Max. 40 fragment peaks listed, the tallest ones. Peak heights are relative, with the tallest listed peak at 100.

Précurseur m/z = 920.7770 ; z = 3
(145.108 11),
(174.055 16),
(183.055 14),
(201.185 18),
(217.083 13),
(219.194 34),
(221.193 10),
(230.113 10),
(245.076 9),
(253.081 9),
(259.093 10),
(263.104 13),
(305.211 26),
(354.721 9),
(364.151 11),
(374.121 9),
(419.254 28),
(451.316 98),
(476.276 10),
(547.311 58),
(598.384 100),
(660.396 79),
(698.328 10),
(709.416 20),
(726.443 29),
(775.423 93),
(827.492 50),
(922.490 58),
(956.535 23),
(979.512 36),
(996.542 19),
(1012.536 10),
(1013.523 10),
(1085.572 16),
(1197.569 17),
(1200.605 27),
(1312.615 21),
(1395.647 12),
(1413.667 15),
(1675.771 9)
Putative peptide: [+304.2054]-NGAIDFGW[+31.9898]DTFDEETQFK[+304.2054]
Match confidence: 90%
Formula: C110[13C]14H178N28[15N]2O41
Precursor mass error: -3.1 ppm
Share of listed intensity explained: 83%
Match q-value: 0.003
Residues whose order the peaks leave open: none
Ion assignments: 598.384: y2; 451.316: y1; 775.423: b5; 660.396: b4; 922.490: b6; 547.311: b3; 827.492: y4; 979.512: b7; 726.443: y3; 419.254: b1; 1200.605: y7; 305.211: whole tag; 956.535: y5; 1312.615: b9; 709.416: y3-NH3; 1197.569: b8; 1085.572: y6; 1413.667: b10; 217.083: internal DT; 263.104: internal DF; 1395.647: b10-H2O; 364.151: internal DTF; 230.113: internal TQ; 259.093: internal EE; 476.276: b2; 245.076: internal DE; 374.121: internal DEE

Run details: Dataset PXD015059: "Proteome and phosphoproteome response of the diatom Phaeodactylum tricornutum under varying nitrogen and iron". The sample was prepared from Phaeodactylum tricornutum. Sample conditions: material: cells. Protein cleavage by trypsin. Instrument = LTQ Orbitrap Velos.